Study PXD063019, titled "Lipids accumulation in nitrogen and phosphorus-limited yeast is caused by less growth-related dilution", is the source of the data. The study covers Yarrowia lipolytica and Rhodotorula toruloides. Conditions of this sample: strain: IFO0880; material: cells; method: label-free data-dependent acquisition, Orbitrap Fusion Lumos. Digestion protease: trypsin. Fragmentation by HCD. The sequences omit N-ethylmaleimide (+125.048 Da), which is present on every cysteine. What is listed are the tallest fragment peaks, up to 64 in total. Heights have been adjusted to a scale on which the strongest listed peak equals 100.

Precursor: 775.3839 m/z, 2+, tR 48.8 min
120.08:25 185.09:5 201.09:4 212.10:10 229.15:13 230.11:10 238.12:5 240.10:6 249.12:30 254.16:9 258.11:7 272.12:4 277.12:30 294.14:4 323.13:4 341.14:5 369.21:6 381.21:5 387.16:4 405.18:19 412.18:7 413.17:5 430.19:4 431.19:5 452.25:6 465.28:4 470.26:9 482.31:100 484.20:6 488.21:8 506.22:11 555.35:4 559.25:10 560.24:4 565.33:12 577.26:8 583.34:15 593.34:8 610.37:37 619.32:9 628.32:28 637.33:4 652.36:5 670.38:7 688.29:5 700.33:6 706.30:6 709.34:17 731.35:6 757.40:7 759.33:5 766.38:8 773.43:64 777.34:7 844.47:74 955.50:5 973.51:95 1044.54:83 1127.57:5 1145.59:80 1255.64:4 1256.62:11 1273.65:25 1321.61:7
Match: FEQTAEAYQPRPL - 0.99
Modifications: none
Elemental formula: C70H104N18O22
Precursor error: -2.6 ppm
Intensity explained: 84%
Cleavages seen: 9 of 12
Cleavage: one end was not made by the enzyme
Matched peaks: {"120.08": "F immonium", "201.09": "internal AE", "212.10": "internal QT-H2O", "229.15": "y2", "230.11": "internal QT", "240.10": "internal EQ-H2O", "249.12": "a2", "254.16": "internal PR", "258.11": "internal EQ", "272.12": "internal AEA", "277.12": "b2", "405.18": "b3", "430.19": "internal EQTA", "465.28": "y4-NH3", "482.31": "y4", "488.21": "b4-H2O", "506.22": "b4", "559.25": "b5-H2O", "560.24": "b5-NH3", "577.26": "b5", "593.34": "y5-NH3", "610.37": "y5", "628.32": "y11-H2O^2", "637.33": "y11^2", "688.29": "b6-H2O", "706.30": "b6", "759.33": "b7-H2O", "766.38": "parent-H2O^2", "773.43": "y6", "777.34": "b7", "844.47": "y7", "955.50": "y8-H2O", "973.51": "y8", "1044.54": "y9", "1127.57": "y10-H2O", "1145.59": "y10", "1255.64": "y11-H2O", "1256.62": "y11-NH3", "1273.65": "y11", "1321.61": "b11"}